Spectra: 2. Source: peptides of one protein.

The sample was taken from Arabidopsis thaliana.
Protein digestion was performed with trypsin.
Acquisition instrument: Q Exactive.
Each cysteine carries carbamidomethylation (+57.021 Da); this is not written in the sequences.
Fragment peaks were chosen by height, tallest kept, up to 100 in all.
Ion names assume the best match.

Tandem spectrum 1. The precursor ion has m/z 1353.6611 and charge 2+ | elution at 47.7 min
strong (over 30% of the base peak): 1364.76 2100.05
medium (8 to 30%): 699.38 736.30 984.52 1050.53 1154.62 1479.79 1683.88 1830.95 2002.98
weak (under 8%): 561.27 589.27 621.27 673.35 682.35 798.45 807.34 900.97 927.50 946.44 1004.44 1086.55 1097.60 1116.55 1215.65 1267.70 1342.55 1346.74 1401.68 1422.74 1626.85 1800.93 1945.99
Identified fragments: 699.38 y6, 798.45 y7, 927.50 y8, 984.52 y9, 1097.60 y10, 1154.62 y11, 1267.70 y12, 1364.76 y13, 1479.79 y14, 1626.85 y15, 1683.88 y16, 1830.95 y17, 1945.99 y18, 2002.98 y19, 2100.05 y20, 1050.53 y20^2, 1342.55 b13, 682.35 y6-NH3, 1346.74 y13-H2O, 589.27 b6-H2O, 621.27 internal PGDFGF
Proposed sequence: YLDGSAPGDFGFDPLGLGEVPANLER
Probability correct: 99%

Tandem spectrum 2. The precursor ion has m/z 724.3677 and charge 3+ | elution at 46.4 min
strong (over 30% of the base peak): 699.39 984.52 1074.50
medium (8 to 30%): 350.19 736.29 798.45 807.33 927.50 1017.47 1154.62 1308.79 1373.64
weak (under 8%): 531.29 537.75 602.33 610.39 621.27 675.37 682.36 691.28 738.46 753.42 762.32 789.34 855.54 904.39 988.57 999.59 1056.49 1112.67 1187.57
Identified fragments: 531.29 y4, 602.33 y5, 699.39 y6, 350.19 y6^2, 798.45 y7, 927.50 y8, 984.52 y9, 1154.62 y11, 807.33 b8, 904.39 b9, 1017.47 b10, 1074.50 b11, 1187.57 b12, 1373.64 b14, 682.36 y6-NH3, 1056.49 b11-H2O, 621.27 internal PGDFGF
Proposed sequence: APGDFGFDPLGLGEVPANLER
Probability correct: 99%

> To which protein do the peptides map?
Chlorophyll a-b binding protein 6, chloroplastic (LHCA1, Q01667).

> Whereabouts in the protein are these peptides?
YLDGSAPGDFGFDPLGLGEVPANLER (57-82), APGDFGFDPLGLGEVPANLER (62-82).

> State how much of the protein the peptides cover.
11% (26 of 241 residues).